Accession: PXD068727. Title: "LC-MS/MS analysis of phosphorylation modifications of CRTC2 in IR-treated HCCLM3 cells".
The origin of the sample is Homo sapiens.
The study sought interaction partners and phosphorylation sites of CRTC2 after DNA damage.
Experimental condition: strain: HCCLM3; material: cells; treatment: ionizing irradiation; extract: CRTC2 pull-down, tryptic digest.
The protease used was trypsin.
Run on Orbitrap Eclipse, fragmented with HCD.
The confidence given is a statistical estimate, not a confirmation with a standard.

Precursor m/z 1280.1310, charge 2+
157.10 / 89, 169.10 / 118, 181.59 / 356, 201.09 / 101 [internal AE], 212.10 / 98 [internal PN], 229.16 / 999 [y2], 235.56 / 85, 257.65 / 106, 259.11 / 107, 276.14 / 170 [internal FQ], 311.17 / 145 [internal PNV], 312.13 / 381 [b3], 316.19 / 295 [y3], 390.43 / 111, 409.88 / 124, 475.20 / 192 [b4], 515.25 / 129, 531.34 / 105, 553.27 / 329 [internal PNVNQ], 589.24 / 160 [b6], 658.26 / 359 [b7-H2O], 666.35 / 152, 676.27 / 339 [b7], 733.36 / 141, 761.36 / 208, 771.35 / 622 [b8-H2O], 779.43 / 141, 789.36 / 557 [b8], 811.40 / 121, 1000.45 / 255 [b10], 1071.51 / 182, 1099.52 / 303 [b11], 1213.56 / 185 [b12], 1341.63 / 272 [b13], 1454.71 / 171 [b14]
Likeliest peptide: SSHYGGSLPNVNQIGSGLAEFQSPL
Confidence: very high
Modifications: none | Chemical formula: C112H171N31O38 | Calculated mass: 2558.2401 Da | Matched intensity: 72% | Cleavages seen: 12 of 24 | From protein: CREB-regulated transcription coactivator 2 (CRTC2, Q53ET0) | Species: Homo sapiens | Order not shown by the fragments: S1-H3, P9-N10, G15-Q22, P24-L25